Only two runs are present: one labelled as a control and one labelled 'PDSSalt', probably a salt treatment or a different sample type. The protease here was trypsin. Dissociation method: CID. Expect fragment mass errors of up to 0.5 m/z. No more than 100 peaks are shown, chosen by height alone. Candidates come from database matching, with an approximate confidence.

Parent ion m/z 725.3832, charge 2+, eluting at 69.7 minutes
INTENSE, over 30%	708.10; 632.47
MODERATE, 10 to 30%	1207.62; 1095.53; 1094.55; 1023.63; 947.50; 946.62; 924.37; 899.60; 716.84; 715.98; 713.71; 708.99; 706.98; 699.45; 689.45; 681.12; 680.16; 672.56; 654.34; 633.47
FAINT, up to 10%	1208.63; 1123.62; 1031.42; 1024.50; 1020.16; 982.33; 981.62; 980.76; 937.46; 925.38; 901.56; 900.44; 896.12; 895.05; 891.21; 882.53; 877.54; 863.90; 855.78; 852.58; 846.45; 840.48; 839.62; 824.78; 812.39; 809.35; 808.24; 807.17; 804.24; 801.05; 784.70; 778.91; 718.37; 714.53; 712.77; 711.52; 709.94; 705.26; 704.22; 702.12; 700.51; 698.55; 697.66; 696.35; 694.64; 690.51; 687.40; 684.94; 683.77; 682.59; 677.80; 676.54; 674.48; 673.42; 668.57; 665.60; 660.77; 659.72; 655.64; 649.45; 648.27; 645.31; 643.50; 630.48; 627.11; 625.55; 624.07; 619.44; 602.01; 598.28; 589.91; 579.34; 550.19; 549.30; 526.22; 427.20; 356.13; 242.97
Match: NQIAVDIFSLSDK
Confidence: 0.99
Chemical formula: C64H104N16O22
Theoretical neutral mass: 1448.7511 Da
Precursor mass error: +0.5 ppm
Bonds covered: 6 of 12
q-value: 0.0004
Observed mass: 1448.752 Da
Residues whose order the peaks leave open: N1-Q2, D6-I7, S9-K13
Peak annotations:
y5: 549.30
y6: 696.35
y8: 924.37
y9: 1023.63
y10: 1094.55
y11: 1207.62
b2: 242.97
b3: 356.13
b4: 427.20
b5: 526.22
y8 isotope: 925.38
y9 isotope: 1024.50
y10 isotope: 1095.53
y11 isotope: 1208.63